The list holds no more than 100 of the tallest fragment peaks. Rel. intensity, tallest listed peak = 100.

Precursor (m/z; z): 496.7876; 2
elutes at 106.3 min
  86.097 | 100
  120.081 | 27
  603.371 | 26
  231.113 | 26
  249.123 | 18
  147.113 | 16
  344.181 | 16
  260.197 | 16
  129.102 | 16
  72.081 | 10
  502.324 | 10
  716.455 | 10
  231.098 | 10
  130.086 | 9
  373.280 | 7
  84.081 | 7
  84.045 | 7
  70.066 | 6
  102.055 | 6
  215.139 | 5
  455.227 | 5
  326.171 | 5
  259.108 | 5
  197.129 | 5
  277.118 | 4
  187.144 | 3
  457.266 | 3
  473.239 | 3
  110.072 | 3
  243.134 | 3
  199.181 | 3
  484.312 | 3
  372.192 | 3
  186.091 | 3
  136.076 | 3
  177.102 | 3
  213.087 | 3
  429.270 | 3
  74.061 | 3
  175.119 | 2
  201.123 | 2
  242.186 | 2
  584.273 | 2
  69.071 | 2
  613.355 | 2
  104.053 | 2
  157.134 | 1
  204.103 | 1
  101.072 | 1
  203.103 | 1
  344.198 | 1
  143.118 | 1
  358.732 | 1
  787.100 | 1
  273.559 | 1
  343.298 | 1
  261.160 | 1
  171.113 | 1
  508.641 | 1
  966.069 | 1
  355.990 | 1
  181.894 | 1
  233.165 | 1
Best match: EFLTEILK
Probability: 0.99
Modifications: none
Calculated monoisotopic mass: 991.5590 Da
Precursor error: +1.7 ppm
Matched peaks:
74.061	imm(T)
84.045	imm(E-18)
84.081	imm(K-17)
86.097	imm(L/I)
102.055	a1
120.081	imm(F)
129.102	y1-18
130.086	y1-17
147.113	y1
187.144	internal-LT-28
197.129	internal-LT-18
203.103	internal-TE-28
213.087	internal-TE-18
215.139	internal-LT
231.098	internal-TE
233.165	internal-FL-28
242.186	y2-18
243.134	internal-EI
249.123	a2
259.108	b2-18
260.197	y2
261.160	internal-FL
277.118	b2
326.171	internal-LTE-18
344.181	internal-LTE
358.732	y6^2+
372.192	b3-18
373.280	y3
457.266	internal-LTEI
473.239	b4-18
484.312	y4-18
502.324	y4
603.371	y5
716.455	y6

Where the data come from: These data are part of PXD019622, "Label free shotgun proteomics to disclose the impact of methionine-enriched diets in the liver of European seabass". Derived from Dicentrarchus labrax. Conditions of this sample: material: liver; time: 85 days of feeding. The protease here was trypsin. Mass spectrometer: Q Exactive.